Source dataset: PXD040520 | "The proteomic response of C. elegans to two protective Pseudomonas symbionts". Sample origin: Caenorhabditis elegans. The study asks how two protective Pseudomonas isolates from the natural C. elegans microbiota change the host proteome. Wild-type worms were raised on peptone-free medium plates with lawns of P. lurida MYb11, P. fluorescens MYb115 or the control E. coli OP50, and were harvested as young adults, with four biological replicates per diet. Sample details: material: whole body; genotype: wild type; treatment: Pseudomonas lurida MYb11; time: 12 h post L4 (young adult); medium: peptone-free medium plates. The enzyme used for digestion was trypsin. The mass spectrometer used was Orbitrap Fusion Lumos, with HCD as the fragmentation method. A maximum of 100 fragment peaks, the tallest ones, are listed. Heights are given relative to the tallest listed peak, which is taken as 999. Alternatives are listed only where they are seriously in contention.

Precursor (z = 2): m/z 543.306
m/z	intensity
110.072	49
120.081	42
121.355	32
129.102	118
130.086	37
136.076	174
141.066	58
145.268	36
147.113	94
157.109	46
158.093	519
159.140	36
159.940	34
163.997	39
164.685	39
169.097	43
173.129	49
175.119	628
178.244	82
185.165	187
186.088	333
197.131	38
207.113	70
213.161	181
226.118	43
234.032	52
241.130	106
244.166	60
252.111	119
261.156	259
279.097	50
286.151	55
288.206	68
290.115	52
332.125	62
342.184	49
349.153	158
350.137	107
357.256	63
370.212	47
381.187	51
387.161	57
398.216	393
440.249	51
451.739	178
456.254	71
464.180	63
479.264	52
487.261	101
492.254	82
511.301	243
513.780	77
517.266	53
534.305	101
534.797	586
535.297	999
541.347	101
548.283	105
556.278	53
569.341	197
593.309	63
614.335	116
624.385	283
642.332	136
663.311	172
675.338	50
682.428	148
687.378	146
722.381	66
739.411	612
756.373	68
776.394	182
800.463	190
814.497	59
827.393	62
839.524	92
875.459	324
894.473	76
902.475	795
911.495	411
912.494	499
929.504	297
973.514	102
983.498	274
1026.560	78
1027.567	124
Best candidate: REIGLLNDR
Conf.: 99%
Lower-ranked matches: none close
Modifications: none | Formula: C45H80N16O15 | Intensity explained: 27% | Cleavages seen: 7 of 8 | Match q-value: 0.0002 | Measured neutral mass: 1084.597 Da | Residues the ladder does not order: N7-D8
Labelled peaks: y1 175.119, y6 687.378, y7 800.463, y8 929.504, b2 286.151, b4 456.254, b5 569.341, b6 682.428, b8 911.495, y1-H2O 157.109, y1-NH3 158.093, y3-NH3 387.161, b8-NH3 894.473, a5 541.347, parent-H2O++ 534.305, parent-NH3++ 534.797